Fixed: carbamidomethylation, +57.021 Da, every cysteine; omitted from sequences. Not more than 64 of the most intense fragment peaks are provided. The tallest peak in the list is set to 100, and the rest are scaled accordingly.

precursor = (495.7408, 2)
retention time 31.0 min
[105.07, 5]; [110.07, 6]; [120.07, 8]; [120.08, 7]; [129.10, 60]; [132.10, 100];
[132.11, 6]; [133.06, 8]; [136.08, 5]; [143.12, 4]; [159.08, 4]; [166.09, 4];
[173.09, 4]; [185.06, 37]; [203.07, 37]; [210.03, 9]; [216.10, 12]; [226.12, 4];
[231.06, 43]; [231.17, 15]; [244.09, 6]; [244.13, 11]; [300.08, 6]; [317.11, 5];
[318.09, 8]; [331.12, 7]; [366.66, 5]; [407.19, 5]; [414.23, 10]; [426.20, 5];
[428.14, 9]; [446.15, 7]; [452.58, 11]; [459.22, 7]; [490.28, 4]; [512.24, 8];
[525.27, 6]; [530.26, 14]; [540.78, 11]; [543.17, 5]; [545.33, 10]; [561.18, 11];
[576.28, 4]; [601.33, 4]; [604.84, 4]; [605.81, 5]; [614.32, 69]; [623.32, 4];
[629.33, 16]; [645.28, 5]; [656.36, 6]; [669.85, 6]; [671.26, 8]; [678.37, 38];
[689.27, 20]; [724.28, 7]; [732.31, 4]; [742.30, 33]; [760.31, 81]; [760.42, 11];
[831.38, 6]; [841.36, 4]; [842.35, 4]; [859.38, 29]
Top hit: DDSQDKAVL
P(correct): 99%
Formula: C40H67N11O18
Monoisotopic mass: 989.4666 Da
Precursor error: +0.5 ppm
Matched intensity: 55%
Bond coverage: 7 of 8
Precursor neutral mass: 989.467 Da
Assignments:
132.10 → y1 +L
231.17 → y2 +V
545.33 → y5 +DKA
760.42 → y7 +SQ
231.06 → b2 +DD
318.09 → b3 +S
446.15 → b4 +Q
561.18 → b5 +D
689.27 → b6 +K
760.31 → b7 +A
859.38 → b8 +V
656.36 → y6-NH3
300.08 → b3-H2O
428.14 → b4-H2O
543.17 → b5-H2O
671.26 → b6-H2O
742.30 → b7-H2O
841.36 → b8-H2O
842.35 → b8-NH3
203.07 → a2
732.31 → a7
831.38 → a8
216.10 → int(SQ)
244.09 → int(QD)
244.13 → int(DK)
331.12 → int(DSQ)
414.23 → int(DKAV)
459.22 → int(SQDK)

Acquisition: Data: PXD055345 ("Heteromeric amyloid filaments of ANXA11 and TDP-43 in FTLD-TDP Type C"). Sample organism: Homo sapiens. Experimental condition: material: prefrontal cortex, sarkosyl-insoluble filament extract; clinical group: FTLD-TDP type C; extract: sarkosyl-insoluble, chymotrypsin digest; fraction: 5. Peptides were generated by digestion with chymotrypsin. Which instrument and fragmentation? Q Exactive Plus and HCD.